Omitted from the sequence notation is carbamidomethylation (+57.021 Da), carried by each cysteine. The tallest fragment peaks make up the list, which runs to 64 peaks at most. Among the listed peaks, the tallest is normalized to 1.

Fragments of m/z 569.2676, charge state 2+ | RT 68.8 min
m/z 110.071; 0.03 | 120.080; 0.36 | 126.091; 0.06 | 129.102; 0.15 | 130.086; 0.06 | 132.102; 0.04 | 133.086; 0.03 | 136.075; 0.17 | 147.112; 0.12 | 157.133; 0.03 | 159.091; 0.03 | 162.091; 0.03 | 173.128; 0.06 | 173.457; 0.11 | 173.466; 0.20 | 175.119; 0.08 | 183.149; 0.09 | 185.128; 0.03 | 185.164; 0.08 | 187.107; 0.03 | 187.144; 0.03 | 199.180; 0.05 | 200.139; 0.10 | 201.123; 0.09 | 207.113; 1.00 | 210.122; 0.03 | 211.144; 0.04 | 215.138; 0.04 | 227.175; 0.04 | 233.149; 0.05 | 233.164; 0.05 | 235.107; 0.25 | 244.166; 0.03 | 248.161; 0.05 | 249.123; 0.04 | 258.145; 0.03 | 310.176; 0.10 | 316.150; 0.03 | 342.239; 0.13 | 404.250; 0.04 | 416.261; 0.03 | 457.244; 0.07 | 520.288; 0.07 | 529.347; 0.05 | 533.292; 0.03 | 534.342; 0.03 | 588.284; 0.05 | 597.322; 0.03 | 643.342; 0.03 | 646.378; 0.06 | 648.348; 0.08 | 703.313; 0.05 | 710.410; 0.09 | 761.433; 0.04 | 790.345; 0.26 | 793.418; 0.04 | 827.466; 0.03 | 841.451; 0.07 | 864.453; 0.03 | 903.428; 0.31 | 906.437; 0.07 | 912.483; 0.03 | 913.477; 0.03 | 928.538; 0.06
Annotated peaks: 147.112 (y1); 310.176 (y2); 457.244 (y3); 588.284 (y4); 703.313 (y5); 790.345 (y6); 903.428 (y7); 235.107 (b2); 129.102 (y1-H2O); 130.086 (y1-NH3); 207.113 (a2); 173.128 (LS-CO internal); 201.123 (LS internal); 316.150 (LSD internal); 120.080 (F immonium); 136.075 (Y immonium)
Peptide call: SFLSDMFYK
Assignment confidence: confident
Other possibilities: nothing close
Modified residues: none; Theoretical neutral mass: 1136.5212 Da; Cleavages seen: 7 of 8; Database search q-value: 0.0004; Measured neutral mass: 1136.521 Da

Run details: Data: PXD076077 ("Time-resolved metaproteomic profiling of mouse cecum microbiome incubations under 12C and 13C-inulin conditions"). The peptides come from proteins digested with trypsin. The spectra come from Orbitrap Fusion, and fragmentation was by HCD.